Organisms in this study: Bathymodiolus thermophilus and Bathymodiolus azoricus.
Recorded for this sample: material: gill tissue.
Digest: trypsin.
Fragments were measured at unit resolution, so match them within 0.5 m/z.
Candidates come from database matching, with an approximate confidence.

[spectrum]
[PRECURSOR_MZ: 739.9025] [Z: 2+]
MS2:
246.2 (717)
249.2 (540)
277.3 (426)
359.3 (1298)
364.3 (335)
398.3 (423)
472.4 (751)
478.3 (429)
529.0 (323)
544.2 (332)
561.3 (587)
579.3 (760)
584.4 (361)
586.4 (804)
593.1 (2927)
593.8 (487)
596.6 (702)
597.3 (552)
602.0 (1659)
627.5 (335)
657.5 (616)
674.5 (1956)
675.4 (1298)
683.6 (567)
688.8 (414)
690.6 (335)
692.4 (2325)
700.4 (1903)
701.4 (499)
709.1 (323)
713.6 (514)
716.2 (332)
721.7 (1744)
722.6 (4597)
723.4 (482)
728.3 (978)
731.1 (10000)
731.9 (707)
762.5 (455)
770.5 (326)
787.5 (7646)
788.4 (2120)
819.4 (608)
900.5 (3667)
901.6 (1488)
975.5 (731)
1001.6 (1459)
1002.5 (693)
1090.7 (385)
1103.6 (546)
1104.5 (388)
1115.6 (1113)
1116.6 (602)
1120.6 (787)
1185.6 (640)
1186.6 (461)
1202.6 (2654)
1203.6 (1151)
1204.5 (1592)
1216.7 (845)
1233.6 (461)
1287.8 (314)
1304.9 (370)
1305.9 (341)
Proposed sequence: LYSNTLSNNLLAR (99%)
Modifications: none; Monoisotopic mass: 1477.7889 Da; Precursor mass error: +1.1 ppm; Bond coverage: 10 of 12; Residues the ladder does not order: L1-Y2, A12-R13
Peak labels:
731.1: parent-H2O++
787.5: y7+
900.5: y8+
593.1: y11-H2O++
1202.6: y11+
692.4: b6+
788.4: y7+ 13C
674.5: y12-H2O++ or b6-H2O+
700.4: y6+
602.0: y11++
901.6: y8+ 13C
1001.6: y9+
359.3: y3+
1203.6: y11+ 13C
1115.6: y10+
1216.7: b11-NH3+
586.4: y5+
1120.6: b10+
579.3: b5+
472.4: y4+
246.2: y2+
1002.5: y9+ 13C
1185.6: y11-NH3+
1116.6: y10+ 13C
561.3: b5-H2O+
1103.6: b10-NH3+
249.2: a2+
701.4: y6+ 13C
1186.6: y11-NH3+ 13C
1233.6: b11+
762.5: b7-NH3+
478.3: b4+
277.3: b2+
1104.5: b10-NH3+ 13C
364.3: b3+
770.5: y7-NH3+
1287.8: b12-NH3+